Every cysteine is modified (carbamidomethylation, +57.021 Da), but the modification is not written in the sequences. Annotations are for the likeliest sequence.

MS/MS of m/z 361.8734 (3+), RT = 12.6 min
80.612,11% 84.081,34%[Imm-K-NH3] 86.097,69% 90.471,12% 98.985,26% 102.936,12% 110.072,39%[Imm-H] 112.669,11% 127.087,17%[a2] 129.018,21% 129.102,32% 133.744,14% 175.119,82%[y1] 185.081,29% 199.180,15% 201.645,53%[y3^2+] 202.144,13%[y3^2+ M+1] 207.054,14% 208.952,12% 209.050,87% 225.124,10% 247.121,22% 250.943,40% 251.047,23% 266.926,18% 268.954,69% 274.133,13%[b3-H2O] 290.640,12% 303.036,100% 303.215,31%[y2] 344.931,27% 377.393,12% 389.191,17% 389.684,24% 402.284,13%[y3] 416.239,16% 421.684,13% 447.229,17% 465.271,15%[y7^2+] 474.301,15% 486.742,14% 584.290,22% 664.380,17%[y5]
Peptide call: GPHKFDVKR
Certainty: 99%
PTMs: none
Formula: C49H78N16O12
Matched intensity: 28%
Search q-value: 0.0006
Protein match: Peptidase T (pepT, A0ABM5M2F4)
Location: 181-189
Measured neutral mass: 1082.598 Da

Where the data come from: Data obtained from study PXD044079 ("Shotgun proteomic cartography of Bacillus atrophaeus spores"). The specimen is from Bacillus atrophaeus ATCC 9372. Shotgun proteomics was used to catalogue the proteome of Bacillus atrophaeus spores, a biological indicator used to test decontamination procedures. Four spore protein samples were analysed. Recorded for this sample: strain: ATCC 9372; material: spores; extract: SDS-PAGE single band, trypsin digest. The digest was prepared with trypsin. Instrument of acquisition: Q Exactive HF.